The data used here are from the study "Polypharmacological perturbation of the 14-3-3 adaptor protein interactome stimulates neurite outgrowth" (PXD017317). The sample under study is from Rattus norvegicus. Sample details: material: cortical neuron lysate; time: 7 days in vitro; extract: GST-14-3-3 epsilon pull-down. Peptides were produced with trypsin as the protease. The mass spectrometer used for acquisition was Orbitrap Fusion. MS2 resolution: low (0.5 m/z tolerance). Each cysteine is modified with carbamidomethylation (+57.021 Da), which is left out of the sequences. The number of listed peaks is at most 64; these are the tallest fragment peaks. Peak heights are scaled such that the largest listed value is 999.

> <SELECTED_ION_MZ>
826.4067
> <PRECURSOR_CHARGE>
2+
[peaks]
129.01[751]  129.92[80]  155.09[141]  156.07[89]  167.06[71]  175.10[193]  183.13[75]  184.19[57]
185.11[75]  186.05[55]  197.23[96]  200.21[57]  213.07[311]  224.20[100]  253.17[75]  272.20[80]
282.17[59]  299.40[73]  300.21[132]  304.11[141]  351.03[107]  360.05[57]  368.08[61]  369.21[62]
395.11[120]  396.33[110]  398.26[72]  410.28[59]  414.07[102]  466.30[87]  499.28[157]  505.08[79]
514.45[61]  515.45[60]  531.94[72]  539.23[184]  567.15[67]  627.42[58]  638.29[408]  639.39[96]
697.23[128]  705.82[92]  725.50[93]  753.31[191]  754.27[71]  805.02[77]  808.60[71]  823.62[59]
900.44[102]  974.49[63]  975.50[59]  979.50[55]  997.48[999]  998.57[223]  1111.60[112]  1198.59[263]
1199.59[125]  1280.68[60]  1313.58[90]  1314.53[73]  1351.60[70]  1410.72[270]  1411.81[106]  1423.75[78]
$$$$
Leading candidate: KIPDSNPFDATAGYR
Confidence: very high, 99%
Chemical formula: C73H110N20O24 | Calculated monoisotopic mass: 1650.8002 Da | Precursor error: -0.8 ppm | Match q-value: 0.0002 | Measured neutral mass: 1650.799 Da | Residues the ladder does not order: K1-I2, G13-Y14
Fragment annotation:
- 175.10: y1
- 395.11: y3
- 466.30: y4
- 567.15: y5
- 638.29: y6
- 753.31: y7
- 900.44: y8
- 997.48: y9
- 499.28: y9^2
- 1111.60: y10
- 1198.59: y11
- 1313.58: y12
- 1410.72: y13
- 705.82: y13^2
- 979.50: y9-18
- 224.20: b2-18
- 627.42: a6
- 639.39: y6 M+1
- 754.27: y7 M+1
- 998.57: y9 M+1
- 1199.59: y11 M+1
- 1411.81: y13 M+1